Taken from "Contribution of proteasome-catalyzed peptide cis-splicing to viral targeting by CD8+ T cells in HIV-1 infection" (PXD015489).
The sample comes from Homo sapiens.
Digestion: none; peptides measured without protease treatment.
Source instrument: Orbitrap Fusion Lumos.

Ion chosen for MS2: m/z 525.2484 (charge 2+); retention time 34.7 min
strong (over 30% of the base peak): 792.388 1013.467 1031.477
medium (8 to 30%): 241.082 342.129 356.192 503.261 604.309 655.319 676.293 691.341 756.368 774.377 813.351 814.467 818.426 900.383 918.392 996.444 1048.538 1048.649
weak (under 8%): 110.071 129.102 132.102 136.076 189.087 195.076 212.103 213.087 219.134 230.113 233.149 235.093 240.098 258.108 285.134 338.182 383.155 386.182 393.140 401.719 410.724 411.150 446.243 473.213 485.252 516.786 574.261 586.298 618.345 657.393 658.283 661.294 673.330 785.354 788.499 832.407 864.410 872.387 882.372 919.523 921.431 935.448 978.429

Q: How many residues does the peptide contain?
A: 9 residues long.

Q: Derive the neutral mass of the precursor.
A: The value is 1048.482 Da, the product of (m/z − 1.00728) and 2.

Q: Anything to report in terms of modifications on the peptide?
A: Modifications to report: none.

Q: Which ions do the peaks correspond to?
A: 110.071: imm H, 132.102: y1, 189.087: internal TS, 219.134: y2, 230.113: a2, 240.098: b2-H2O, 241.082: b2-NH3, 258.108: b2, 285.134: internal FH, 338.182: y3-H2O, 342.129: b3-NH3, 356.192: y3, 386.182: internal TFH, 473.213: internal STFH, 485.252: y4-H2O, 503.261: y4, 586.298: y5-H2O, 604.309: y5, 673.330: y6-H2O, 676.293: b6-H2O, 691.341: y6, 774.377: y7-H2O, 792.388: y7, 813.351: b7-H2O, 900.383: b8-H2O, 918.392: b8, 921.431: y8

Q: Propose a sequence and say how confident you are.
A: QETSTFHSL, 0.99

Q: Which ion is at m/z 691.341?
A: You are looking at y6 at m/z 691.341, which corresponds to the last 6 residues (STFHSL), charge 1+.